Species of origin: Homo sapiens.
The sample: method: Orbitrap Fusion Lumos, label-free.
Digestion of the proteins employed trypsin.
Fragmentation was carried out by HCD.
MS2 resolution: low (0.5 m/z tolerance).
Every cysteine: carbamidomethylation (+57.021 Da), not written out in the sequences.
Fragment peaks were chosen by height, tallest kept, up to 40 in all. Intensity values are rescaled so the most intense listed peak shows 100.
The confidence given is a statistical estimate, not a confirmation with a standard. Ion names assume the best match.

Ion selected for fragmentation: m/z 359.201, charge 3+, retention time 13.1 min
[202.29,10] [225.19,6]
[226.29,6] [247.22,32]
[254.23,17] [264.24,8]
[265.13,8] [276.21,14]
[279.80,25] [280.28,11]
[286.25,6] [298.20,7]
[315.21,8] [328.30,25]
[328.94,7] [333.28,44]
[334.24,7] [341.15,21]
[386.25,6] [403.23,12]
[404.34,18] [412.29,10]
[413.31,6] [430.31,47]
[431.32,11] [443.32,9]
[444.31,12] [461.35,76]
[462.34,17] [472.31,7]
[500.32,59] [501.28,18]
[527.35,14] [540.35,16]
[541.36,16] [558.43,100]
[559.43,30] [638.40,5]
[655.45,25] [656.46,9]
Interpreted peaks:
y3 +TRK	404.34
y4 +G	461.35
y5 +P	558.43
y5 2+	279.80
y6 +P	655.45
y2-NH3	286.25
y3-H2O	386.25
y6-NH3	638.40
b3-H2O	403.23
a2	265.13
y4 13C	462.34
y5 13C	559.43
y6 13C	656.46
Best match: EYKPPGTRK
Match probability: 98%
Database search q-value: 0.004 | Taxon: Homo sapiens | Neutral mass: 1074.581 Da | Residues the ladder does not order: E1-K3, T7-K9